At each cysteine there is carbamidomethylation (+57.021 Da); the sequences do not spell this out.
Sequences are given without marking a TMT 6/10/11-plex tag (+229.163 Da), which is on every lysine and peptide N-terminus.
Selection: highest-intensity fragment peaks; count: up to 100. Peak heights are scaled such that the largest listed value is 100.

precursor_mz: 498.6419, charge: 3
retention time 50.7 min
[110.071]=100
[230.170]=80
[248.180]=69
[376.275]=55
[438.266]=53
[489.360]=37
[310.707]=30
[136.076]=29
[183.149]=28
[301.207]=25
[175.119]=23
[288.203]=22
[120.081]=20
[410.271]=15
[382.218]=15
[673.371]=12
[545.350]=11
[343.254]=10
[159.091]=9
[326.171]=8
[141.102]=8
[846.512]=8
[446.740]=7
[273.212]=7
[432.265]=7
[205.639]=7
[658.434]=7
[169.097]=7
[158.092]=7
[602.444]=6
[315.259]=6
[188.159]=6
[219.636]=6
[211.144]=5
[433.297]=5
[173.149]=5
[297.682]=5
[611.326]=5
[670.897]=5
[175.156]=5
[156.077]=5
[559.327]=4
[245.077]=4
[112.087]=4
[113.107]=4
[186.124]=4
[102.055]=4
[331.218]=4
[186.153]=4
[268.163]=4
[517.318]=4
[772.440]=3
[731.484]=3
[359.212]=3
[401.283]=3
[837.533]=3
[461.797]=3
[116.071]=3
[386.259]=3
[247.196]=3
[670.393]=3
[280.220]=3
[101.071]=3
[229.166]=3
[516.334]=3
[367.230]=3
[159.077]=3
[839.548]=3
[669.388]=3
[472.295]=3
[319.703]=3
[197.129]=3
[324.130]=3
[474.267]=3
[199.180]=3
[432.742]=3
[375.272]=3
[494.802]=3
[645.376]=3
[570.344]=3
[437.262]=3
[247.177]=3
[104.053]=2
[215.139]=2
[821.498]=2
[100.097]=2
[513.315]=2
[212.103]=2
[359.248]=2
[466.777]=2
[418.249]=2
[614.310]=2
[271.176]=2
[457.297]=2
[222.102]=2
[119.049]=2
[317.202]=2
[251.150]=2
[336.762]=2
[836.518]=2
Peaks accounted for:
376.275: y1+ +K
489.360: y2+ +L
602.444: y3+ +L
731.484: y4+ +E
846.512: y5+ +D
301.207: b1+ +A
438.266: b2+ +H
219.636: b2++
268.163: b3++ +P
382.218: b5++ +ID
446.740: b6++ +E
359.248: y1-NH3+
273.212: a1+
410.271: a2+
326.171: internal PID
102.055: Imm-E
110.071: Imm-H
230.170: whole tag
First choice: AHPIDELLK, probability 0.99
Modifications: only the fixed ones; Chemical formula: C63[13C]8H118N14[15N]2O18; Theoretical neutral mass: 1492.9019 Da; Bonds covered: 8 of 8; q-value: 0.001; Neutral mass: 1492.904 Da; Stretches of unproven order: none

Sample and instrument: The proteins underwent trypsin digestion. Instrument: Q Exactive (fragmentation by HCD).